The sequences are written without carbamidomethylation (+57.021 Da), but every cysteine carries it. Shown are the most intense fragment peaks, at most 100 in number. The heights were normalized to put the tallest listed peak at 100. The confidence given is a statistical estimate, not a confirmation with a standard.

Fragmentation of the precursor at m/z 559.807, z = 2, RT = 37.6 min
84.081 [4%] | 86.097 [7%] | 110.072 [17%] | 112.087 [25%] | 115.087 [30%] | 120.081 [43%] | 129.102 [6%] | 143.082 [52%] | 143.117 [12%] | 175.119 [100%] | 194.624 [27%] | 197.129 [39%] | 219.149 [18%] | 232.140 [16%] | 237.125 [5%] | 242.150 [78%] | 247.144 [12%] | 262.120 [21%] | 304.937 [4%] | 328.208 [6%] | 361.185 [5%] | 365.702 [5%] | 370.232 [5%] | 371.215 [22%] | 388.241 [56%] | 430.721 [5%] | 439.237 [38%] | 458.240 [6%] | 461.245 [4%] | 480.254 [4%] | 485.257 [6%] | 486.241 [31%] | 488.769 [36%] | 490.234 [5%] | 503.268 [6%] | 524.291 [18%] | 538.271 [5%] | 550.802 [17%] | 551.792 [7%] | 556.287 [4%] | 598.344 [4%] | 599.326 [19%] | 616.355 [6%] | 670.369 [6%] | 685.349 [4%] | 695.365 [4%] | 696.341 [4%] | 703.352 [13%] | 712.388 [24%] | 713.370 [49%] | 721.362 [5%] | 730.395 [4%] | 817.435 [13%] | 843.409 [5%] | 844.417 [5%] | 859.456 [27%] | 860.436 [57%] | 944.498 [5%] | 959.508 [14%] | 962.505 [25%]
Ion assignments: 86.097 [Imm-L/I] | 112.087 [Imm-R-NH3] | 115.087 [a2] | 120.081 [Imm-F] | 143.082 [b2] | 175.119 [y1] | 219.149 [VF-CO internal] | 242.150 [b3] | 247.144 [VF internal] | 262.120 [FN internal] | 361.185 [VFN internal] | 365.702 [y6(2+)] | 370.232 [y3-H2O] | 371.215 [y3-NH3] | 388.241 [y3] | 430.721 [y7-NH3(2+)] | 439.237 [y7(2+)] | 480.254 [y8-NH3(2+)] | 485.257 [b5-H2O] | 486.241 [b5-NH3] | 488.769 [y8(2+)] | 490.234 [FNLD internal] | 524.291 [y9(2+)] | 550.802 [prec-H2O(2+)] | 599.326 [b6-NH3] | 712.388 [y6-H2O] | 713.370 [b7-H2O] | 730.395 [y6] | 859.456 [y7-H2O] | 860.436 [y7-NH3] | 944.498 [b9] | 959.508 [y8-NH3]
Match: AAVFNLDGRR
Certainty: 0.99
Formula: C48H79N17O14 | Monoisotopic mass: 1117.5992 Da | Intensity explained: 76% | Bonds covered: 6 of 9 | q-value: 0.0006 | From protein: Reelin (DPMN_004902, A0A9D4RW06) | Protein's organism: Dreissena polymorpha | Residues the ladder does not order: N5-D7, G8-R9

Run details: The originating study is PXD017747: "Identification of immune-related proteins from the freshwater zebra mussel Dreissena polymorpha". Derived from Dreissena polymorpha. Digest: trypsin. Note that the instrument was Q Exactive HF.